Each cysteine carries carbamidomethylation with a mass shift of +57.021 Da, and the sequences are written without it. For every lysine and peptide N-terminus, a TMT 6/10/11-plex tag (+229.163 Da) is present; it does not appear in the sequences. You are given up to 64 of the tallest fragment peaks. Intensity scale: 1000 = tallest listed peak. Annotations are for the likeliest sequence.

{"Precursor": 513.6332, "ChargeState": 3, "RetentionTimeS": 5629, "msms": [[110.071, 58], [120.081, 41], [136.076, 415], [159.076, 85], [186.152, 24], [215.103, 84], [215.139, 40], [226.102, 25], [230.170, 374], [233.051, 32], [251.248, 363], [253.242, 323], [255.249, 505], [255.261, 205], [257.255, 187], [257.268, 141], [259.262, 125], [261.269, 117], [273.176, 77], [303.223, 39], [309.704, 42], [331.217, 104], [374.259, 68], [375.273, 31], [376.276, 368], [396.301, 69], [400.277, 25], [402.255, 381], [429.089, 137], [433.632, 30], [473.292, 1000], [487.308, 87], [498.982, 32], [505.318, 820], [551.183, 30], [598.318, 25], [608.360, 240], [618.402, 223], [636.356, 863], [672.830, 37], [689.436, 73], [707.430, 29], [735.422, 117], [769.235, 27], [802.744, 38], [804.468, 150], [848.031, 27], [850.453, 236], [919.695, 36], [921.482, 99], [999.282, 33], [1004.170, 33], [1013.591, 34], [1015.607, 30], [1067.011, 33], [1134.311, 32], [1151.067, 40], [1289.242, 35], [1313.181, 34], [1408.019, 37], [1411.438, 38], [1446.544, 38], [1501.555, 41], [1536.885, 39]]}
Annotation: 376.276 y1 +K | 505.318 y2 +E | 618.402 y3 +I | 309.704 y3²⁺ | 689.436 y4 +A | 804.468 y5 +N(+0.98) | 331.217 b1 +T | 402.255 b2 +A | 473.292 b3 +A | 636.356 b4 +Y | 735.422 b5 +V | 850.453 b6 +N(+0.98) | 921.482 b7 +A | 487.308 y2-H2O | 303.223 a1 | 374.259 a2 | 608.360 a4 | 707.430 a5 | 215.103 int(VN(+0.98)) | 136.076 immonium Y | 230.170 cleaved tag
Call: TAAYVN(+0.98)AIEK
ID confidence: 99%
PTMs: deamidation on N6 | Chemical formula: C64[13C]8H117N13[15N]2O21 | Calculated mass: 1537.8758 Da | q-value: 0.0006 | Order not fixed by the main ion series: none

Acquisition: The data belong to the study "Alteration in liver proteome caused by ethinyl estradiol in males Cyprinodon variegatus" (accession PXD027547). The biological material was derived from Cyprinodon variegatus. Sample conditions: run type: fraction series; material: liver; sex: male; TMT mix: 5 ethinyl estradiol 100 ng/L pools and 5 solvent control (DMSO) pools; time: 7 days exposure. Proteolysis was carried out with trypsin. Note that the instrument was LTQ Orbitrap Elite.